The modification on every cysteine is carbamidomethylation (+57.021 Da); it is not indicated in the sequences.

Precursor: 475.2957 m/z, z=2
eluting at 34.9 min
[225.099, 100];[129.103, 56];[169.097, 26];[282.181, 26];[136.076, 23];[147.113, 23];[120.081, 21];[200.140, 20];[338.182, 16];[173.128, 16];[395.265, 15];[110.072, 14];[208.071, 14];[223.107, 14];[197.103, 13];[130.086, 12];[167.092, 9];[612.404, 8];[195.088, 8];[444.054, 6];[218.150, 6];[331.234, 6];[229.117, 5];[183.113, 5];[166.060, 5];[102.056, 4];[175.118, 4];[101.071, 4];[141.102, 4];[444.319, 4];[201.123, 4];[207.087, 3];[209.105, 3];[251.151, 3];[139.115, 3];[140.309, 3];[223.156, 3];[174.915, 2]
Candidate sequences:
  SHIPAILAK [very strong, 99%]
Molecular formula: C44H76N12O11
Calculated monoisotopic mass: 948.5757 Da
Intensity explained: 71%
Cleavages seen: 6 of 8
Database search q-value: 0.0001
Precursor neutral mass: 948.577 Da
Residues whose order the peaks leave open: S1-H2, P4-A5
Annotation: 110.072 (imm(H)), 129.103 (y1-H2O), 130.086 (y1-NH3), 141.102 (internal PA-CO), 147.113 (y1), 169.097 (internal PA), 197.103 (a2), 200.140 (y2-H2O), 201.123 (y2-NH3), 207.087 (b2-H2O), 218.150 (y2), 223.156 (internal HI-CO), 225.099 (b2), 251.151 (internal HI), 282.181 (internal IPA), 331.234 (y3), 338.182 (b3), 395.265 (internal IPAI), 444.319 (y4), 612.404 (y6)

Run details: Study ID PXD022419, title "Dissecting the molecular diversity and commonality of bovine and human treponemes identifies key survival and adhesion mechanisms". Experimental condition: material: cell pellet. Digestion: trypsin. MS used: Q Exactive.